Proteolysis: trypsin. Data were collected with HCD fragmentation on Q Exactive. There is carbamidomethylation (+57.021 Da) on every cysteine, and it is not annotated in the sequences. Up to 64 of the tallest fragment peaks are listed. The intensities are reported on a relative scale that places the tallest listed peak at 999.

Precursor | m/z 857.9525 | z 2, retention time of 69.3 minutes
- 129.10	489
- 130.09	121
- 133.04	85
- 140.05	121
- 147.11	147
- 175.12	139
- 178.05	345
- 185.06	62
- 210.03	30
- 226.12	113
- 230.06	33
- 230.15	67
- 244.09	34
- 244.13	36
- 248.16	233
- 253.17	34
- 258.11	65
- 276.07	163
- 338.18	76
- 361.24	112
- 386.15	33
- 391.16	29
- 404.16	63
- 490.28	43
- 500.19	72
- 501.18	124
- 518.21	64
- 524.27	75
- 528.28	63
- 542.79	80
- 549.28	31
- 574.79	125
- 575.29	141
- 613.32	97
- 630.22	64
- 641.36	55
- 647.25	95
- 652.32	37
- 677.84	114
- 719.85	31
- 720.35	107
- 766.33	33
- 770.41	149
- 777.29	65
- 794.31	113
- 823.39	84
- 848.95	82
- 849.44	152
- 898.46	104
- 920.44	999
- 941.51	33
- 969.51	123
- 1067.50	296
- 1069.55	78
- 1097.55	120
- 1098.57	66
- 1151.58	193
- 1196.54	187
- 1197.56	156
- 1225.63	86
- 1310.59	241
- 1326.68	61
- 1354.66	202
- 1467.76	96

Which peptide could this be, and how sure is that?
1. LREELEQAQQELTK	confident

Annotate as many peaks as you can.
y1-H2O	129.10
y1-NH3	130.09
y1	147.11
y2-H2O	230.15
y2	248.16
b2-NH3	253.17
y3	361.24
y4	490.28
b4	528.28
b9^2	549.28
b10^2	613.32
b5	641.36
b11^2	677.84
b6	770.41
precursor-H2O^2	848.95
precursor-NH3^2	849.44
b7	898.46
a8	941.51
b8	969.51
b9	1097.55
b10	1225.63
b11	1354.66
b12	1467.76